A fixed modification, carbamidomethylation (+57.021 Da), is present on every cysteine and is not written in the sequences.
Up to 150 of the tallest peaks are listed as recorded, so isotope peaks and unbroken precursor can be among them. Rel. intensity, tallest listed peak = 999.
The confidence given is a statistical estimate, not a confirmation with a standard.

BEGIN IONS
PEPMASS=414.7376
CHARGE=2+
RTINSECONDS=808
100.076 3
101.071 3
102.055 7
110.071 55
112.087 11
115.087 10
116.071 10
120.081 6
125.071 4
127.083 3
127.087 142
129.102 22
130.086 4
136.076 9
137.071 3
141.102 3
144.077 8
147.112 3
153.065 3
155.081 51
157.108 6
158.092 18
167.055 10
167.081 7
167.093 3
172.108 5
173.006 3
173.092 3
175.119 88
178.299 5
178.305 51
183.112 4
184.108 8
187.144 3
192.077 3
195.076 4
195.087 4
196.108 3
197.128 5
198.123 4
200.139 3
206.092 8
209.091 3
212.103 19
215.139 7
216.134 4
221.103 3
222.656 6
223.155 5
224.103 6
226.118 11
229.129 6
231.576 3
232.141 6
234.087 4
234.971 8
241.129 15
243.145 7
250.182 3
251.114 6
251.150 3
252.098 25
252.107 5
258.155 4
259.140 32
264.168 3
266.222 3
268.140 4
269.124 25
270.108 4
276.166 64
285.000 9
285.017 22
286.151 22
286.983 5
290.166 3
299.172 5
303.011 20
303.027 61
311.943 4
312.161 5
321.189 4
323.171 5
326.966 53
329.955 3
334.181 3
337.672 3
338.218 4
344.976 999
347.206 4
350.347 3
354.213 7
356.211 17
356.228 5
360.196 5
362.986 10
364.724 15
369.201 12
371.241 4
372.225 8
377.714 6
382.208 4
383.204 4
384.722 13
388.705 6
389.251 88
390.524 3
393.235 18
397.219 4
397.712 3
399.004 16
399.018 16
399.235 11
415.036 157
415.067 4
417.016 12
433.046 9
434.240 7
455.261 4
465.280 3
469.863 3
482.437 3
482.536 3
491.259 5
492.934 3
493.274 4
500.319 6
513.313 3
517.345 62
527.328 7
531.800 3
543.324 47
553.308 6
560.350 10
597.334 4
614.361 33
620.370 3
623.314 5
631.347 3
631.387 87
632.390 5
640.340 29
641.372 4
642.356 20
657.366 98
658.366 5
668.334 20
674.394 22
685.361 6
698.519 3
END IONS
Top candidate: GPNK[+43.0058]ITR [0.65]; or [+43.0058]-GPNKITR [0.20]
Source protein: Tyrosinase copper-binding domain-containing protein (O3P69_015363, A0AAW0T582) | Protein's organism: Scylla paramamosain | Observed mass: 827.461 Da
Peak identities (top candidate): 175.119 (y1), 276.166 (y2), 389.251 (y3), 560.350 (y4), 674.394 (y5), 155.081 (b2), 269.124 (b3), 553.308 (b5), 157.108 (y1-H2O), 158.092 (y1-NH3), 258.155 (y2-H2O), 259.140 (y2-NH3), 371.241 (y3-H2O), 372.225 (y3-NH3), 543.324 (y4-NH3), 657.366 (y5-NH3), 377.714 (y6-NH3 2+), 137.071 (b2-H2O), 251.114 (b3-H2O), 252.098 (b3-NH3), 212.103 (b4-NH3 2+), 127.087 (a2), 241.129 (a3), 383.204 (internal PNK[+43.0058]), 399.235 (internal NK[+43.0058]I), 597.334 (internal PNK[+43.0058]IT), 112.087 (imm. R-NH3), 658.366 (y5-NH3 isotope)

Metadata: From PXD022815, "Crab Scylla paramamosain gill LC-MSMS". Origin (species): Scylla paramamosain. The proteins had been digested by trypsin. Fragmentation by HCD; spectra measured on Orbitrap Fusion Lumos.